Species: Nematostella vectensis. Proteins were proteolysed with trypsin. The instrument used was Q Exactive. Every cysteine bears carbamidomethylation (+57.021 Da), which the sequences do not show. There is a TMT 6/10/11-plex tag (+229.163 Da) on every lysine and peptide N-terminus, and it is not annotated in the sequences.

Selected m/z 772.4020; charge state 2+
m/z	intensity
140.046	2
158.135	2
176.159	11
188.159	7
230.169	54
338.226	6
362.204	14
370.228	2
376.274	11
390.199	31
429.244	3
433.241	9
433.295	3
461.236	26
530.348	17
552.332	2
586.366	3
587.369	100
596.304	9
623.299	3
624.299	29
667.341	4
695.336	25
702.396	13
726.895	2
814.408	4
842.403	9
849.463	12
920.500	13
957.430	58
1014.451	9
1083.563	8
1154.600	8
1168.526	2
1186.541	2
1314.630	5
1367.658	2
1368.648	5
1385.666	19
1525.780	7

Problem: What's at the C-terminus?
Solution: Lysine (K)

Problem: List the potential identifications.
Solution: {"CAYAFDGPGK": "confident"}

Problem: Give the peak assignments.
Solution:
376.274: y1
433.295: y2
530.348: y3
587.369: y4
702.396: y5
849.463: y6
920.500: y7
1083.563: y8
1154.600: y9
390.199: b1
461.236: b2
624.299: b3
695.336: b4
842.403: b5
957.430: b6
1014.451: b7
1168.526: b9
362.204: a1
433.241: a2
596.304: a3
667.341: a4
814.408: a5
230.169: tag ion

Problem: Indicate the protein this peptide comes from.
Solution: Peptidase metallopeptidase domain-containing protein (NEMVEDRAFT_v1g82725, A7RIQ1), residues 132 to 141.